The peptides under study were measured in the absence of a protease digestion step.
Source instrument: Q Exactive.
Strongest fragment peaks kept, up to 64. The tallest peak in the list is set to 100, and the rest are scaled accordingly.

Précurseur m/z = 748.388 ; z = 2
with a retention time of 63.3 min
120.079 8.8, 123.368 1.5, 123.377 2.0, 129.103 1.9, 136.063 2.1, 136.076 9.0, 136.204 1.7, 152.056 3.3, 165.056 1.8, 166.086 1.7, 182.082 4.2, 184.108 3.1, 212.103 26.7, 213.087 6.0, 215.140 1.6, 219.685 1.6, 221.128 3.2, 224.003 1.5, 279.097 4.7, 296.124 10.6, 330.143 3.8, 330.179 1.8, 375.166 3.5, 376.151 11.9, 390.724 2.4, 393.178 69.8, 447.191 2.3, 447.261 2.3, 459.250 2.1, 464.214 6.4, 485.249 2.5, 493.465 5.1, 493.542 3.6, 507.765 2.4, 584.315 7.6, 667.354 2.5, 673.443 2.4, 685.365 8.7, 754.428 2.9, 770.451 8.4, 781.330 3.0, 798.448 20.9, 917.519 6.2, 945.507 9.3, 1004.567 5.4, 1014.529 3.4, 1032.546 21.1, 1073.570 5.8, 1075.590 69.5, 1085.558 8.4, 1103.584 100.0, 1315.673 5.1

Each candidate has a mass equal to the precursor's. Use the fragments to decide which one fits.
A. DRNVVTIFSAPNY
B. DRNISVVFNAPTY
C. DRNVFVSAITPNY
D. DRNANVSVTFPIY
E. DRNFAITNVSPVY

Answer: A
Series b and y, matched ions: 11 for A, 2 for B, 5 for C, 1 for D and 1 for E.

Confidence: 99%
Peak identities:
- 182.082: y1
- 296.124: y2
- 393.178: y3
- 464.214: y4
- 485.249: b4
- 584.315: b5
- 685.365: b6
- 798.448: b7
- 945.507: b8
- 1032.546: b9
- 1103.584: b10
- 279.097: y2-NH3
- 375.166: y3-H2O
- 376.151: y3-NH3
- 447.191: y4-NH3
- 667.354: b6-H2O
- 390.724: b7-H2O^2
- 1014.529: b9-H2O
- 770.451: a7
- 917.519: a8
- 1075.590: a10
- 184.108: int PN-CO
- 212.103: int PN
- 215.140: int TI
- 120.079: Imm-F
- 136.076: Imm-Y